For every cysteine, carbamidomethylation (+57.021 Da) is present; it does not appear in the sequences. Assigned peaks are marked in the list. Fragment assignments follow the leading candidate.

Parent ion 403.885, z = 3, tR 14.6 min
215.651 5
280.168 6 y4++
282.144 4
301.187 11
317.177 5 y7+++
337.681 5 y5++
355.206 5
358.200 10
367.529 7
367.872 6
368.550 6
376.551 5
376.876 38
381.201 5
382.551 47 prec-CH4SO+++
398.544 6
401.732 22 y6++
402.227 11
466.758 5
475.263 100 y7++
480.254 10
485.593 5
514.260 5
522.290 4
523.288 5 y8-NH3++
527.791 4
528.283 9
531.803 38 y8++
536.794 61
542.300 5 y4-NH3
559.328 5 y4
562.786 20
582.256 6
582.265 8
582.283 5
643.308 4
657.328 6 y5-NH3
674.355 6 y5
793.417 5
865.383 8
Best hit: M[Oxidation]LFKDEVRR [99%]
Mods: oxidation on M1; Molecular formula: C52H88N16O15S; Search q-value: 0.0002; Observed mass: 1208.633 Da; Order not shown by the fragments: E6-R9

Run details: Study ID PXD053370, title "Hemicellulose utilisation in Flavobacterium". Species sampled: Flavobacterium sp. F52. Sample conditions: material: whole cells; medium: minimal A medium with glucose. Enzyme used for proteolysis: trypsin. Source instrument: Orbitrap Fusion.